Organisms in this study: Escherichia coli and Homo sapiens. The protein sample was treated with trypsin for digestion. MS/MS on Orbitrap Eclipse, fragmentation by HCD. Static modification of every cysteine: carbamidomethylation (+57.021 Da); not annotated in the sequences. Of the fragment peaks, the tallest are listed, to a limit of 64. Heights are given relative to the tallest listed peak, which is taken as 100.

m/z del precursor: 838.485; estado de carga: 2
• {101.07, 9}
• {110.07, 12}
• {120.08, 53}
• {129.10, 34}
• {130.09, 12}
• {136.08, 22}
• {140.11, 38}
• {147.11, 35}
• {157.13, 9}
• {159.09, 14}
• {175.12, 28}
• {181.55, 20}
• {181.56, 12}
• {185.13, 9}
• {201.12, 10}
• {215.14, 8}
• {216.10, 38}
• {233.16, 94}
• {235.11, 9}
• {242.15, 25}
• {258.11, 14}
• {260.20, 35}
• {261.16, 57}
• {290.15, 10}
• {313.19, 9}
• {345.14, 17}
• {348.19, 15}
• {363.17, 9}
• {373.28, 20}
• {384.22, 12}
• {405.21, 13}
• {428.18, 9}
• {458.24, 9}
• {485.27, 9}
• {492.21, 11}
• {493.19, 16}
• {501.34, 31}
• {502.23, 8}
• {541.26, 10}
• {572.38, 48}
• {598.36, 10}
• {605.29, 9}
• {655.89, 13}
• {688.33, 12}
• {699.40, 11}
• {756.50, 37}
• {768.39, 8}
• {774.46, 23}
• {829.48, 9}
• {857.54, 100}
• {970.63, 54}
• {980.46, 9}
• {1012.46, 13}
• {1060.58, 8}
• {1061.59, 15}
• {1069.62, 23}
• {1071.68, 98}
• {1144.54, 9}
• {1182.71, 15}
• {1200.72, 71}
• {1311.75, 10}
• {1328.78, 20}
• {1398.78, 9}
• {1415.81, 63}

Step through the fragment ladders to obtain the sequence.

Precursor m/z = 838.485, charge = 2+, neutral mass = 1674.955 Da.

y series | from C-terminus | start H2O + H+ (19.018):
y1 147.11: +128.09 = K
y2 260.20: +113.09 = L/I
y3 373.28: +113.08 = L/I
y4 501.34: +128.06 = Q
y5 572.38: +71.04 = A
y(n) 756.50: +184.12 = tentatively A + L/I, order unknown
y(n) 857.54: +101.04 = T
y(n) 970.63: +113.09 = L/I
y(n) 1071.68: +101.05 = T
y(n) 1200.72: +129.04 = E
y(n) 1328.78: +128.06 = Q
y(n) 1415.81: +87.03 = S
From the final y ion to the whole peptide (MH+): 260.15 = tentatively F + L/I, order unknown

Take a proton (1.007) as the start and read the b series from the N-terminus:
b2 261.16: +260.15 = tentatively F + L/I, order unknown
b3 348.19: +87.03 = S
b5 605.29: +257.10 = tentatively A + W, or C(+57.02) + P, or E + Q, order unknown

Result: (260.15 Da)SQETLT(184.12 Da)AQLLK, incomplete where a mass is shown. Leu and Ile weigh the same, so both are written L.

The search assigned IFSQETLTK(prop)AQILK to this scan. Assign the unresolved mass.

260.15 Da is IF, whose residues add up to 260.152.
184.12 Da is K(prop), whose residues add up to 184.121.
The peptide's calculated mass is 1674.956 Da.

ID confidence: 90%
Annotated peaks: 147.11 is y1; 260.20 is y2; 373.28 is y3; 501.34 is y4; 572.38 is y5; 756.50 is y6; 857.54 is y7; 970.63 is y8; 1071.68 is y9; 1200.72 is y10; 1328.78 is y11; 1415.81 is y12; 261.16 is b2; 348.19 is b3; 605.29 is b5; 129.10 is y1-H2O; 130.09 is y1-NH3; 1182.71 is y10-H2O; 1311.75 is y11-NH3; 655.89 is y11-H2O^2+; 699.40 is y12-H2O^2+; 458.24 is b4-H2O; 688.33 is b6-H2O; 233.16 is a2; 829.48 is p-H2O^2+; 215.14 is TL internal; 216.10 is SQ internal; 235.11 is FS internal; 242.15 is QI internal; 258.11 is QE internal; 313.19 is AQI internal; 345.14 is SQE internal; 363.17 is FSQ internal; 384.22 is K(prop)AQ internal; 485.27 is TK(prop)AQ internal; 492.21 is FSQE internal; 101.07 is immonium Q; 120.08 is immonium F